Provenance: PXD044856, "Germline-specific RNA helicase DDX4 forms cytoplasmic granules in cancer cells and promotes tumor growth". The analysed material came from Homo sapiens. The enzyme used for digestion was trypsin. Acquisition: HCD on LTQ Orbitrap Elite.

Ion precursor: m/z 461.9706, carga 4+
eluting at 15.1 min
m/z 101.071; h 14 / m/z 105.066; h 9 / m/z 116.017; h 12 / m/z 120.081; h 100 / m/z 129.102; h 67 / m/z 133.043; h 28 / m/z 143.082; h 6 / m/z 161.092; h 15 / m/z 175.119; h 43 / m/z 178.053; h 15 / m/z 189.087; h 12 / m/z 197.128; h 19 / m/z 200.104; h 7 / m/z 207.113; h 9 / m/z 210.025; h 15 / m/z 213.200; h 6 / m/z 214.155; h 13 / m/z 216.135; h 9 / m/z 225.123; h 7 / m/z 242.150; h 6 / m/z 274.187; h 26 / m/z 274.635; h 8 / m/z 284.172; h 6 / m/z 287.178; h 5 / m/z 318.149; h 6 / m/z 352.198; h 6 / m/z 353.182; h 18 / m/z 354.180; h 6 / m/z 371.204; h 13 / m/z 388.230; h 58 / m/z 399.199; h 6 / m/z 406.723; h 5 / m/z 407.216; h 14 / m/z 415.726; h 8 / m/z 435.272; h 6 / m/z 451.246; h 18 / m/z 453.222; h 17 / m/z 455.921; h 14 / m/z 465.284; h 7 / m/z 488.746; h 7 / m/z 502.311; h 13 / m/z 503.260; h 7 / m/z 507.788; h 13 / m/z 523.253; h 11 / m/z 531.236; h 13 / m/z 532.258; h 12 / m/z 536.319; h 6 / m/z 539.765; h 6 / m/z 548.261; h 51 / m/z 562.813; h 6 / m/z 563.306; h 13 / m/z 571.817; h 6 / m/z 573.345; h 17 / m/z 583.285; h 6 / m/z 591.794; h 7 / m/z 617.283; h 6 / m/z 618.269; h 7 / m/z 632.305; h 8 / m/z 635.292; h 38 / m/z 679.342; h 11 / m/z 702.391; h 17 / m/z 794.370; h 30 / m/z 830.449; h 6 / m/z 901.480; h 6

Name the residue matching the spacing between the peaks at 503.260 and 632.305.
Measured gap 129.045 versus residue mass 129.043: a match to glutamate (E).

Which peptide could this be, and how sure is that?
TSKWEKTDSFSC(+57.02)NVR [confident]

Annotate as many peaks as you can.
* 120.081 = immonium F
* 133.043 = immonium C(cam)
* 161.092 = a2+
* 175.119 = y1+
* 189.087 = b2+
* 216.135 = internal SK
* 274.187 = y2+
* 274.635 = y4++
* 318.149 = y5++
* 371.204 = y3-NH3+
* 388.230 = y3+
* 488.746 = b8++
* 503.260 = b4+
* 523.253 = b9-H2O++
* 531.236 = y4-NH3+
* 532.258 = b9++
* 548.261 = y4+
* 617.283 = y5-H2O+
* 618.269 = y5-NH3+
* 632.305 = b5+
* 635.292 = y5+
Apparently also in the isolation window: QLQLAQEAAQKR [z=3] - b2+ 242.150, y4+ 502.311, y5+ 573.345, y6+ 702.391, y7+ 830.449, y8+ 901.480